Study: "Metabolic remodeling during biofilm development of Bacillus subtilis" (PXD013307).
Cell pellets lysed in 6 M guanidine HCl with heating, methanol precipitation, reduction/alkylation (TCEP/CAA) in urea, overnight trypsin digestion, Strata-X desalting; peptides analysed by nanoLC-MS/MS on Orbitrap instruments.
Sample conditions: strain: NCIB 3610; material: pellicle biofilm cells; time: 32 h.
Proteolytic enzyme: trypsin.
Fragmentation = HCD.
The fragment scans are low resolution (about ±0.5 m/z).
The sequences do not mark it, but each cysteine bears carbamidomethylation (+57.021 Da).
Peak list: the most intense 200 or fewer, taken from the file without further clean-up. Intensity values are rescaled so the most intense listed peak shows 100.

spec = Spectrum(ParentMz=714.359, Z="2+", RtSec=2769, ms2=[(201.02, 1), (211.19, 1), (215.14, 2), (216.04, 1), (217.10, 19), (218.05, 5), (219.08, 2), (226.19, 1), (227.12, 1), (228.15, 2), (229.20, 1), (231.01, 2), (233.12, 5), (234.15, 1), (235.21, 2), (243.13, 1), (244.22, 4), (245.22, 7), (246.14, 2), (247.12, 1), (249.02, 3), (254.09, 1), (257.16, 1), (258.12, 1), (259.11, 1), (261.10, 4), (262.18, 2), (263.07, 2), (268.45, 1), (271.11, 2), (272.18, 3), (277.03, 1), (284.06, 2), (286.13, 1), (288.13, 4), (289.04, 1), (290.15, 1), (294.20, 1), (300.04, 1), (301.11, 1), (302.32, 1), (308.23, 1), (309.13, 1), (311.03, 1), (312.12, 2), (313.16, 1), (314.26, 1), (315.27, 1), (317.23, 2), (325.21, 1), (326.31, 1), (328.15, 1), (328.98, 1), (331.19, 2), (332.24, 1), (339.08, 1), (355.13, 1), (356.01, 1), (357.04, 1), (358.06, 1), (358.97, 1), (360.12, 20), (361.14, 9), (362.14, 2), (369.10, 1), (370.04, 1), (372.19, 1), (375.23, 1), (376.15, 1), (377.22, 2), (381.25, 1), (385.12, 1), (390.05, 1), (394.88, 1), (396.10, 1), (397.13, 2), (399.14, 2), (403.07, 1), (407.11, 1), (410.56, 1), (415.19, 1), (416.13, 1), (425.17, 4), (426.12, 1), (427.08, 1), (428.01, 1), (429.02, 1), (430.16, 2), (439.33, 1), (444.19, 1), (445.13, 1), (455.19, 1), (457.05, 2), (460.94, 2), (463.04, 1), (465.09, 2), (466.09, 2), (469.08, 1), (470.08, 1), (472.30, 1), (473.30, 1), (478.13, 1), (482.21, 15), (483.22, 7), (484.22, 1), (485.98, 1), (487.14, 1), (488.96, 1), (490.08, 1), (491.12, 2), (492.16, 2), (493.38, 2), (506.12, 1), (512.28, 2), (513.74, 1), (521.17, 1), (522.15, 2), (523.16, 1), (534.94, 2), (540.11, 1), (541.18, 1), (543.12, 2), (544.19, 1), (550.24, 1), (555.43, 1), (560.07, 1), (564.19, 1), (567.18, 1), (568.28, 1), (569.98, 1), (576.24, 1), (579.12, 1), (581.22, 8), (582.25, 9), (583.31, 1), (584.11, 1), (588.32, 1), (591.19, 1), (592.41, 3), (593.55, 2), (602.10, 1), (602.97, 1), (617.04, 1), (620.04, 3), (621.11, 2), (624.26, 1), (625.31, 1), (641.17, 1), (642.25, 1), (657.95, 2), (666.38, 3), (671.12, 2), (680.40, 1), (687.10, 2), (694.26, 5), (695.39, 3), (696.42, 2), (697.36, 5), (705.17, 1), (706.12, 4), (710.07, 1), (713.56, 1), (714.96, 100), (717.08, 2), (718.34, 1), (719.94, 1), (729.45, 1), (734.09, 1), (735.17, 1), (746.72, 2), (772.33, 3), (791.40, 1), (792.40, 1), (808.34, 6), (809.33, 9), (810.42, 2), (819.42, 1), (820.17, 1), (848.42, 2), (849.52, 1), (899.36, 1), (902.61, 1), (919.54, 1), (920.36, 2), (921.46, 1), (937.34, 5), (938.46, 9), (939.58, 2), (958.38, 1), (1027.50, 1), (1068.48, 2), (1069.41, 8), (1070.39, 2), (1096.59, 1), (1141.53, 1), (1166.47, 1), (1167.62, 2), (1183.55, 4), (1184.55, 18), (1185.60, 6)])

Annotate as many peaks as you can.
217.10 is a_2; 227.12 is b_2-H2O; 245.22 is b_2; 271.11 is y_2-NH3; 288.13 is y_2; 360.12 is b_3; 425.17 is y_3; 426.12 is y_3 isotope; 482.21 is y_4; 491.12 is b_4; 581.22 is y_5; 592.41 is y_10++; 602.10 is b_5-H2O; 620.04 is b_5; 694.26 is y_6; 695.39 is y_6 isotope; 717.08 is b_6-NH3; 808.34 is y_7; 937.34 is y_8; 1068.48 is y_9; 1183.55 is y_10

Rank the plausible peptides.
PFDMENLVGHIR (confident)

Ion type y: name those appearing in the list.
y2, y3, y4, y5, y6, y7, y8, y9 and y10.